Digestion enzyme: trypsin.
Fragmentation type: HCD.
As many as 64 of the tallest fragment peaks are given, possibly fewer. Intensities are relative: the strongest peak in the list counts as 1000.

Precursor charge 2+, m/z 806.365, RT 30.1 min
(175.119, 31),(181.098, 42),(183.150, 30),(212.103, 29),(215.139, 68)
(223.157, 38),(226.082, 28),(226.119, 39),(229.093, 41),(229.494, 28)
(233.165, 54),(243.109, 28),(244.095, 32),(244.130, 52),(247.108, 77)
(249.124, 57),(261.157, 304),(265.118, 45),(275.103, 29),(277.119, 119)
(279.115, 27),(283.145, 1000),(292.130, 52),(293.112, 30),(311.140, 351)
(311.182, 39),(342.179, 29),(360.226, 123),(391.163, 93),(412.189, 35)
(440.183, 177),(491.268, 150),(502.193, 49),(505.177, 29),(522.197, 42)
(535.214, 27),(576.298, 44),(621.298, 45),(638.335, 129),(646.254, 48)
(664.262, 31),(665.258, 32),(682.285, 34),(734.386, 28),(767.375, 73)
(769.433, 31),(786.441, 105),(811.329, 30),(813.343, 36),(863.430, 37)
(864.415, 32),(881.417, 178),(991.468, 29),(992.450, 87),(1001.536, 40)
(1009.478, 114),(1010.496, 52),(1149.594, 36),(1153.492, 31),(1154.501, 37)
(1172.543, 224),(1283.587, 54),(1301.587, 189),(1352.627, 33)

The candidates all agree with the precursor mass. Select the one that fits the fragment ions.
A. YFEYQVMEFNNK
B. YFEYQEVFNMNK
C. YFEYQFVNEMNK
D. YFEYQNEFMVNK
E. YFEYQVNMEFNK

Answer: D

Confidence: almost certain, 99%
Fragment matches:
m/z 261.157: y2
m/z 360.226: y3
m/z 491.268: y4
m/z 638.335: y5
m/z 767.375: y6
m/z 881.417: y7
m/z 1009.478: y8
m/z 1172.543: y9
m/z 1301.587: y10
m/z 311.140: b2
m/z 440.183: b3
m/z 244.130: y2-NH3
m/z 991.468: y8-H2O
m/z 992.450: y8-NH3
m/z 1283.587: y10-H2O
m/z 283.145: a2
m/z 412.189: a3
m/z 226.082: internal NE-H2O
m/z 243.109: internal QN
m/z 244.095: internal NE
m/z 249.124: internal FE-CO
m/z 265.118: internal EY-CO
m/z 275.103: internal EY-H2O
m/z 277.119: internal FE
m/z 279.115: internal FM
m/z 292.130: internal YQ
m/z 293.112: internal EY
m/z 391.163: internal NEF
m/z 535.214: internal EYQN
Further peaks fit a co-eluting peptide: EINNEHTNSNIFTNPLQEATK [z=3] - y5 576.298, y7 786.441, y9 1001.536, b10 1153.492